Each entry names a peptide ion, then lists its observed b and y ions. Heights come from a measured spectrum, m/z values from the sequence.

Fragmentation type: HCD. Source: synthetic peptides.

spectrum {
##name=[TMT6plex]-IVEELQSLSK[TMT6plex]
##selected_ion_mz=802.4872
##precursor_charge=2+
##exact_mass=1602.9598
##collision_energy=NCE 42
M/Z,Intensity,annotation
343.254,1000,b1
376.276,310,y1
442.323,400,b2
463.308,470,y2
571.365,510,b3
576.392,190,y3
663.424,280,y4
700.408,670,b4
791.482,140,y5
813.492,220,b5
904.567,110,y6
941.551,160,b6
1028.583,110,b7
1033.609,60,y7
1162.652,50,y8
1261.720,50,y9
}

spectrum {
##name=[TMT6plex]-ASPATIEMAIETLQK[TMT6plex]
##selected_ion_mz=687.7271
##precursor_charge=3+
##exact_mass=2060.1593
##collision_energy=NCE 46
M/Z,Intensity,annotation
301.207,170,b1
376.276,810,y1
388.239,300,b2
504.334,420,y2
556.329,350,b4
617.418,150,y3
657.377,1000,b5
718.466,170,y4
770.461,280,b6
847.509,110,y5
899.504,630,b7
1030.544,120,b8
1101.581,80,b9
}

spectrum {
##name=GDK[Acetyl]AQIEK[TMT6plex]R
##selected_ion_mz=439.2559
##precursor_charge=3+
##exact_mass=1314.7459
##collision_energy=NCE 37
M/Z,Intensity,annotation
173.056,70,b2
175.119,300,y1
266.692,310,y2^2
331.213,80,y3^2
343.161,130,b3
387.755,110,y4^2
451.785,320,y5^2
487.303,1000,y6^2
572.356,210,y7^2
}

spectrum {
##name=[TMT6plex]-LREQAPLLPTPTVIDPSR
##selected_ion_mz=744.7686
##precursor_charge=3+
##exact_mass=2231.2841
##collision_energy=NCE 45
M/Z,Intensity,annotation
175.119,260,y1
250.181,20,b2^2
262.151,20,y2
314.703,50,b3^2
343.254,40,b1
359.204,1000,y3
378.732,90,b4^2
414.250,100,b5^2
462.777,360,b6^2
474.231,20,y4
499.355,30,b2
519.319,130,b7^2
575.861,40,b8^2
587.315,40,y5
628.398,60,b3
686.383,50,y6
756.457,60,b4
787.431,60,y7
827.494,100,b5
884.484,90,y8
924.546,30,b6
985.531,10,y9
1037.630,100,b7
1082.584,60,y10
1150.715,40,b8
}

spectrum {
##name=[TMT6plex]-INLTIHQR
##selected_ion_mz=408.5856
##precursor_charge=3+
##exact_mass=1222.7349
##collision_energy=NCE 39
M/Z,Intensity,annotation
175.119,260,y1
220.622,270,y3^2
277.164,20,y4^2
303.178,260,y2
343.254,320,b1
440.236,530,y3
457.297,1000,b2
553.320,240,y4
570.381,260,b3
654.368,90,y5
671.429,110,b4
}

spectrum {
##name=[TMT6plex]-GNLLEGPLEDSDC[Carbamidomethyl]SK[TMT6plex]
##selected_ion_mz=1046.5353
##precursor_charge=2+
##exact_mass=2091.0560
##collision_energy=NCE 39
M/Z,Intensity,annotation
287.192,250,b1
376.276,250,y1
401.235,1000,b2
463.308,180,y2
514.319,900,b3
623.338,430,y3
627.403,490,b4
738.365,80,y4
756.445,370,b5
813.467,200,b6
825.397,280,y5
910.520,20,b7
940.424,110,y6
1023.604,30,b8
1069.467,70,y7
1152.646,30,b9
1182.551,30,y8
1267.673,40,b10
1279.604,60,y9
1336.625,110,y10
1465.668,30,y11
1469.732,20,b12
1578.752,10,y12
}

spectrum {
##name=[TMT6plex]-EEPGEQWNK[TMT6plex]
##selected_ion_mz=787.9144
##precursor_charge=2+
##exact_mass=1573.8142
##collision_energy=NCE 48
M/Z,Intensity,annotation
359.213,1000,b1
376.276,280,y1
488.255,560,b2
490.319,240,y2
585.308,60,b3
642.330,80,b4
676.398,110,y3
771.372,160,b5
804.457,20,y4
899.431,60,b6
933.499,10,y5
990.521,20,y6
1087.573,30,y7
}

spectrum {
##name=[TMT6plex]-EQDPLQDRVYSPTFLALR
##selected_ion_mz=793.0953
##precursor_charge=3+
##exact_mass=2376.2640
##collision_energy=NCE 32
M/Z,Intensity,annotation
175.119,90,y1
359.213,30,b1
487.271,20,b2
602.298,660,b3
606.315,40,b8^2
661.883,180,y11^2
737.380,10,b10^2
780.896,20,b11^2
783.425,70,y13^2
812.435,30,b5
817.493,50,y7
839.967,20,y14^2
888.494,1000,y15^2
904.525,90,y8
940.494,20,b6
946.007,10,y16^2
953.481,60,b14^2
1010.023,70,b15^2
1045.541,80,b16^2
1055.521,60,b7
1067.588,50,y9
1102.083,40,b17^2
1166.657,40,y10
}

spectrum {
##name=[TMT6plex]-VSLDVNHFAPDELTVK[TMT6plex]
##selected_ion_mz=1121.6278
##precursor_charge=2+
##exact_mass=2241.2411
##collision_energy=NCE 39
M/Z,Intensity,annotation
329.239,250,b1
376.276,640,y1
416.271,270,b2
475.344,270,y2
529.355,130,b3
576.392,240,y3
644.382,1000,b4
689.476,170,y4
743.450,230,b5
818.518,200,y5
857.493,550,b6
933.545,80,y6
994.552,410,b7
1030.598,520,y7
1101.635,250,y8
1141.620,240,b8
1212.657,190,b9
1248.704,180,y9
1424.737,60,b11
}

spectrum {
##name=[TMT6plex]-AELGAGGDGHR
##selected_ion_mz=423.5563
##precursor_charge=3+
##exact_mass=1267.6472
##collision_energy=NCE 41
M/Z,Intensity,annotation
156.593,50,y2^2
175.119,370,y1
185.103,80,y3^2
242.617,60,y4^2
271.128,70,y5^2
299.638,40,y6^2
301.207,310,b1
312.178,60,y2
335.157,20,y7^2
369.199,510,y3
430.250,1000,b2
484.226,60,y4
541.248,90,y5
543.334,270,b3
598.269,250,y6
600.355,550,b4
669.306,40,y7
671.393,20,b5
726.328,50,y8
}